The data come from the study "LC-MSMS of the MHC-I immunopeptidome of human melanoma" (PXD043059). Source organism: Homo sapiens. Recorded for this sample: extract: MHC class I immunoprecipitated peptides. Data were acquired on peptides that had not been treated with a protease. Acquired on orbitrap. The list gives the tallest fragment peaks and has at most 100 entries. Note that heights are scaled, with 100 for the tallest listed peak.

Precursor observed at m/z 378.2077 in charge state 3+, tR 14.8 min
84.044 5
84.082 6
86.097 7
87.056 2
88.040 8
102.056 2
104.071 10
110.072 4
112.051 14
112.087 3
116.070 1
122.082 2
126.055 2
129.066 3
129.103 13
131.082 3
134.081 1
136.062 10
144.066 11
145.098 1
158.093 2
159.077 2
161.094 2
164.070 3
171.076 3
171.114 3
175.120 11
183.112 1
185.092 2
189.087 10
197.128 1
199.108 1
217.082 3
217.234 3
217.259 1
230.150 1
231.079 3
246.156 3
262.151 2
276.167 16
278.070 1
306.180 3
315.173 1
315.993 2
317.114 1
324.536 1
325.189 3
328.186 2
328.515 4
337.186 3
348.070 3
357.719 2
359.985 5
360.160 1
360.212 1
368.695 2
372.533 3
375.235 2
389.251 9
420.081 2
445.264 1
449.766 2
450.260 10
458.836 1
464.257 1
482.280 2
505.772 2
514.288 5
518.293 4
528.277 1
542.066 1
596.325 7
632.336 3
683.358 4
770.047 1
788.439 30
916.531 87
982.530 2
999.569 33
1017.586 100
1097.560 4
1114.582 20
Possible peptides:
* DTKRNELTR: 0.99
Mods: none | Monoisotopic mass: 1131.5996 Da | Explained intensity: 65% | Bonds covered: 8 of 8 | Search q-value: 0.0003 | Source protein: EF-hand calcium-binding domain-containing protein 7 (EFCAB7, A8K855) | Position in protein: 453-461 | Species: Homo sapiens | Order not shown by the fragments: none
Peaks accounted for:
immonium E-H2O: 84.044
immonium K-NH3: 84.082
immonium L/I: 86.097
immonium N: 87.056
a(1): 88.040
immonium E: 102.056
immonium R-NH3: 112.087
y(1)-NH3: 158.093
y(1): 175.120
a(2): 189.087
b(2): 217.082
internal TK: 230.150
y(2): 276.167
y(7) 3+: 306.180
prec-NH3 3+: 372.533
y(3): 389.251
y(7)-H2O 2+: 449.766
y(7)-NH3 2+: 450.260
y(4): 518.293
y(5): 632.336
y(6): 788.439
y(7): 916.531
y(8)-H2O: 999.569
y(8): 1017.586